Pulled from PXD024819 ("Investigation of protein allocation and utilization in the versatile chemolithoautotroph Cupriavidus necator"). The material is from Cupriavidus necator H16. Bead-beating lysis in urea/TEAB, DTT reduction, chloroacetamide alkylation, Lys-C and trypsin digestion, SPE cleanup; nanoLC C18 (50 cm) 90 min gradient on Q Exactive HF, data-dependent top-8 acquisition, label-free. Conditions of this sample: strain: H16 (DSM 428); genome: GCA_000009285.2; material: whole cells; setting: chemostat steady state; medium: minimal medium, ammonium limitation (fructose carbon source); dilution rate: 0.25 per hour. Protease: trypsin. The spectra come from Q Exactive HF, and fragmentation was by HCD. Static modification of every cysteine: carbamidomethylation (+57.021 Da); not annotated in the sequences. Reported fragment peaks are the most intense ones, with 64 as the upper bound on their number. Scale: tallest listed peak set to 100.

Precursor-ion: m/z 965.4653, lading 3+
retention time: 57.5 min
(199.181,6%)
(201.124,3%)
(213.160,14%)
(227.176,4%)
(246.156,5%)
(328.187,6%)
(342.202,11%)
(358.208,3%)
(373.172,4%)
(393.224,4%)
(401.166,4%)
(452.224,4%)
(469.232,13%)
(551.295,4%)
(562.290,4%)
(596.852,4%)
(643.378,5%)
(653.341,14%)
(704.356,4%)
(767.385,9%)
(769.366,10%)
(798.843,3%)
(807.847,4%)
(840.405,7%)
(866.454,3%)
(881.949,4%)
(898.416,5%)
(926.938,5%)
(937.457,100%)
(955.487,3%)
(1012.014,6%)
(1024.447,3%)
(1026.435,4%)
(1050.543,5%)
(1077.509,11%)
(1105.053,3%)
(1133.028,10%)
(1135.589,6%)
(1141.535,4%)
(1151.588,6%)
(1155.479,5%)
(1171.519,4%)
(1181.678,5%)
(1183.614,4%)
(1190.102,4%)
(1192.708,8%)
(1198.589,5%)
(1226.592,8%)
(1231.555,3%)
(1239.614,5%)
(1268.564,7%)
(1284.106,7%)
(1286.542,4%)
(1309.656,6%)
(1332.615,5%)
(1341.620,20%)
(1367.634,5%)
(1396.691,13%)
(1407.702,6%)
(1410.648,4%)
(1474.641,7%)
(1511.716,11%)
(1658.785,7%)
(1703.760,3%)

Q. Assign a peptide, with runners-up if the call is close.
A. LVDN(deam)GIQGMLGHFN(deam)SGTTIPASMVYNR (0.98)

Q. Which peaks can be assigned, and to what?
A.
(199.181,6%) n/a
(201.124,3%) n/a
(213.160,14%) b2+
(227.176,4%) n/a
(246.156,5%) n/a
(328.187,6%) b3+
(342.202,11%) n/a
(358.208,3%) n/a
(373.172,4%) n/a
(393.224,4%) n/a
(401.166,4%) int(DN(deam)GI)
(452.224,4%) y3+
(469.232,13%) y8++
(551.295,4%) y4+
(562.290,4%) n/a
(596.852,4%) n/a
(643.378,5%) n/a
(653.341,14%) n/a
(704.356,4%) n/a
(767.385,9%) n/a
(769.366,10%) y6+
(798.843,3%) n/a
(807.847,4%) n/a
(840.405,7%) y7+
(866.454,3%) n/a
(881.949,4%) n/a
(898.416,5%) n/a
(926.938,5%) y17++
(937.457,100%) y8+
(955.487,3%) n/a
(1012.014,6%) n/a
(1024.447,3%) n/a
(1026.435,4%) n/a
(1050.543,5%) y9+
(1077.509,11%) y20++
(1105.053,3%) n/a
(1133.028,10%) y21-NH3++
(1135.589,6%) n/a
(1141.535,4%) y21++
(1151.588,6%) y10+
(1155.479,5%) n/a
(1171.519,4%) n/a
(1181.678,5%) n/a
(1183.614,4%) n/a
(1190.102,4%) n/a
(1192.708,8%) n/a
(1198.589,5%) n/a
(1226.592,8%) y23++
(1231.555,3%) n/a
(1239.614,5%) n/a
(1268.564,7%) n/a
(1284.106,7%) y24++
(1286.542,4%) n/a
(1309.656,6%) y12+
(1332.615,5%) y25-H2O++
(1341.620,20%) y25++
(1367.634,5%) n/a
(1396.691,13%) y13+
(1407.702,6%) n/a
(1410.648,4%) n/a
(1474.641,7%) n/a
(1511.716,11%) y14+
(1658.785,7%) y15+
(1703.760,3%) n/a